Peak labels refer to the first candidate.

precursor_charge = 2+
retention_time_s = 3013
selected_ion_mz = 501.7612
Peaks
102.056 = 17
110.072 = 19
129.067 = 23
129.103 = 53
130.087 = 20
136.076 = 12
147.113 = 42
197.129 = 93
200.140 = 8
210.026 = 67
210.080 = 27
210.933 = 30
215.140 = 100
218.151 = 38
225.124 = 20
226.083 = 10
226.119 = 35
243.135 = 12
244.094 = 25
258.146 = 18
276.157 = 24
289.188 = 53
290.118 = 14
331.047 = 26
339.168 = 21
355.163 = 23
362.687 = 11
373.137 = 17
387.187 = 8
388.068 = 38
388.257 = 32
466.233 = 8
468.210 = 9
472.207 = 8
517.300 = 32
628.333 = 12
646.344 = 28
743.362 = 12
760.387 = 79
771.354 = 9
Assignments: 147.113 [y1 +K], 218.151 [y2 +A], 289.188 [y3 +A], 388.257 [y4 +V], 517.300 [y5 +E], 646.344 [y6 +E], 760.387 [y7 +N], 243.135 [b2 +EI], 129.103 [y1-18], 130.087 [y1-17], 200.140 [y2-18], 628.333 [y6-18], 743.362 [y7-17], 225.124 [b2-18], 339.168 [b3-18], 468.210 [b4-18], 102.056 [a1], 215.140 [a2], 226.083 [int(NE-18)], 244.094 [int(NE)], 373.137 [int(NEE)], 472.207 [int(NEEV)]
Candidates:
1. EINEEVAAK (confident)
Formula: C42H71N11O17
Error: +4.9 ppm
Share of listed intensity explained: 57%
Bonds covered: 7 of 8
Observed mass: 1001.508 Da
Stretches of unproven order: E1-I2

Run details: The sample material stems from Drosophila melanogaster. Proteins were proteolysed with trypsin. Fragmented using HCD.